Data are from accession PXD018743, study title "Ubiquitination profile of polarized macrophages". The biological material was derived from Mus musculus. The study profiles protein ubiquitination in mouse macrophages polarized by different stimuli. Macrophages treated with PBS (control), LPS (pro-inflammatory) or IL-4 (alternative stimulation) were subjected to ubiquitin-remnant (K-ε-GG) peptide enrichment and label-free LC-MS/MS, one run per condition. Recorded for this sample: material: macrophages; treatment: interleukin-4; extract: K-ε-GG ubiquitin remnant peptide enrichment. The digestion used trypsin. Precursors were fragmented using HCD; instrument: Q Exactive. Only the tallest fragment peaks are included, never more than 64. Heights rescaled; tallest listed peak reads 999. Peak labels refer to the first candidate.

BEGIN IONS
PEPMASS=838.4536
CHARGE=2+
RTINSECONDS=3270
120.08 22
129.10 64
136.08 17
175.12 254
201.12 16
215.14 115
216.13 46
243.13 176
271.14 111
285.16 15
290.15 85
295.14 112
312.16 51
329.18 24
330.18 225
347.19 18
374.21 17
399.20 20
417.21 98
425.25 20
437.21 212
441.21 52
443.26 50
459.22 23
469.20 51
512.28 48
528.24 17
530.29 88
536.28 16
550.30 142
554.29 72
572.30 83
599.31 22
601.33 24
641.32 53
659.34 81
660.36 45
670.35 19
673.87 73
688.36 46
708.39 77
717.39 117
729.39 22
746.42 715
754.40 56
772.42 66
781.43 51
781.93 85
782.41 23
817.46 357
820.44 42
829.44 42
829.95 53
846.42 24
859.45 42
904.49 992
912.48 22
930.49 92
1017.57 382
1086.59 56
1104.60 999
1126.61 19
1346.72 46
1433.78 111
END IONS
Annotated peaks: 175.12 y1 +R | 290.15 y2 +D | 437.21 y3 +F | 550.30 y4 +I | 746.42 y6 +PV | 817.46 y7 +A | 904.49 y8 +S | 1017.57 y9 +I | 1104.60 y10 +S | 673.87 y11^2 +K(+114.04) | 1433.78 y12 +S | 717.39 y12^2 | 243.13 b2 +IE | 572.30 b4 +SK(+114.04) | 659.34 b5 +S | 772.42 b6 +I | 859.45 b7 +S | 930.49 b8 +A | 1126.61 b10 +PV | 729.39 y6-NH3 | 1086.59 y10-H2O | 708.39 y12-H2O^2 | 554.29 b4-H2O | 641.32 b5-H2O | 754.40 b6-H2O | 912.48 b8-H2O | 215.14 a2 | 829.44 p-H2O^2 | 201.12 internal SI | 312.16 internal SK(+114.04)-H2O | 330.18 internal SK(+114.04) | 399.20 internal SK(+114.04)S-H2O | 417.21 internal SK(+114.04)S | 425.25 internal K(+114.04)SI-H2O | 441.21 internal ESK(+114.04)-H2O | 443.26 internal K(+114.04)SI | 459.22 internal ESK(+114.04) | 530.29 internal SK(+114.04)SI | 120.08 immonium F | 829.95 p-H2O^2 13C
Proposed peptides:
* IESK(+114.04)SISAPVIFDR 0.99
Elemental formula: C74H122N20O24 | Monoisotopic mass: 1674.8941 Da | Intensity explained: 86% | Backbone bonds with an ion: 11 of 13 | Protein: Sorting nexin-2 (Snx2, Q9CWK8) | Protein positions: 113-126 | Organism: Mus musculus